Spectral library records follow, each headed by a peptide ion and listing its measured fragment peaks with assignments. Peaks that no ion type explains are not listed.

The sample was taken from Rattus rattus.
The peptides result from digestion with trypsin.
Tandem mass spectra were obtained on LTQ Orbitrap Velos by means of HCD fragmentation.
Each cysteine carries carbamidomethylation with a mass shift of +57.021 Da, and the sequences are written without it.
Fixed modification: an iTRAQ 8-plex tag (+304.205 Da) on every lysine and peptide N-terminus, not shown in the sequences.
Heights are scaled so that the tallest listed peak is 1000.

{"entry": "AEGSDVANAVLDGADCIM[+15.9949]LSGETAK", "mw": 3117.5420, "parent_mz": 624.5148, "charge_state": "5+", "ions": [[145.097, 49, "int(TA-28)"], [158.092, 47, "int(AN-28)"], [173.092, 48, "int(TA)"], [186.087, 155, "int(AN)"], [187.071, 69, "int(EG)"], [229.118, 44, "int(LD)"], [233.132, 79, "int(IM[+15.9949]-28)"], [257.124, 82, "int(ANA)"], [261.127, 111, "int(IM[+15.9949])"], [261.679, 113, "y2^2"], [274.103, 48, "int(EGS)"], [285.156, 114, "int(VAN)"], [286.139, 44, "int(DVA)"], [305.210, 77, "tag ion"], [312.203, 71, "y3^2"], [356.193, 62, "int(VANA)"], [376.247, 261, "b1"], [421.158, 44, "int(CIM[+15.9949])"], [439.747, 44, "y6-18^2"], [451.315, 1000, "y1"], [505.290, 194, "b2"], [522.352, 475, "y2"], [536.183, 62, "int(DCIM[+15.9949])"], [562.310, 84, "b3"], [569.805, 55, "y8-18^2"], [649.335, 54, "b4"], [752.451, 53, "y4"], [764.369, 707, "b5"], [791.454, 100, "y5-18"], [809.465, 254, "y5"], [836.911, 54, "y13^2"], [863.438, 351, "b6"], [878.486, 112, "y6-18"], [894.436, 59, "y14^2"], [894.923, 49, "y14^2 13C"], [896.495, 222, "y6"], [934.476, 284, "b7"], [950.968, 66, "y15^2"], [991.565, 45, "y7-18"], [1009.581, 83, "y7"], [1048.518, 71, "b8"], [1119.556, 148, "b9"]]}
Chance of being right: 0.99